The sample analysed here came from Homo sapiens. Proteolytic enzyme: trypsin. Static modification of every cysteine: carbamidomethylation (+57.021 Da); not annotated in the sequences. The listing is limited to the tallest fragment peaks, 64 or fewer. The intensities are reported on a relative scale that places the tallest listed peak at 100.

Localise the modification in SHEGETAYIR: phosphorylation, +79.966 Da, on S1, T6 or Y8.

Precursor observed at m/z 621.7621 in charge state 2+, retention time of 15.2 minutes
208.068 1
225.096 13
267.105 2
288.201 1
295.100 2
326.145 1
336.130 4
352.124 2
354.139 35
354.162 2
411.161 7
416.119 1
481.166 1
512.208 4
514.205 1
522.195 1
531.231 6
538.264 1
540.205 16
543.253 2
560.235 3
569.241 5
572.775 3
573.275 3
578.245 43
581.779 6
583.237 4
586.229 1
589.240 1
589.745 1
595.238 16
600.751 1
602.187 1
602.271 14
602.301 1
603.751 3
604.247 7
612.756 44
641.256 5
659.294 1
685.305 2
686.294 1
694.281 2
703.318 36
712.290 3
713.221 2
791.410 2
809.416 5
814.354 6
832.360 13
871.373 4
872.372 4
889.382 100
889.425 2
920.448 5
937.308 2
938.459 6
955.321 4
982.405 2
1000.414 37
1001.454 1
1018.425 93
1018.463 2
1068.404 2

With the modification on Y8 there is a fit to y3 at 531.231, y4 at 602.271 and b6 at 641.256; with it on T6 there is not. y9^2+ at 578.245, y7 at 889.382 and y8 at 1018.425: consistent with Y8, not with S1. Site = Y8; peptide = SHEGETAY(ph)IR.

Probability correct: 0.99
Assigned peaks:
225.096 → b2
288.201 → y2
326.145 → a3
336.130 → b3-H2O
354.139 → b3
411.161 → b4
416.119 → internal-TAY(ph)
512.208 → a5
514.205 → y3-NH3
522.195 → b5-H2O
531.231 → y3
540.205 → b5
569.241 → y9-H2O^2+
572.775 → precursor-H3PO4^2+
573.275 → precursor-H3PO4^2+ 13C
578.245 → y9^2+
602.271 → y4
612.756 → precursor-H2O^2+
641.256 → b6
685.305 → y5-H2O
686.294 → y5-NH3
694.281 → b7-H2O
703.318 → y5
712.290 → b7
814.354 → y6-H2O
832.360 → y6
871.373 → y7-H2O
889.382 → y7
937.308 → b8-H2O
955.321 → b8
1000.414 → y8-H2O
1018.425 → y8
1068.404 → b9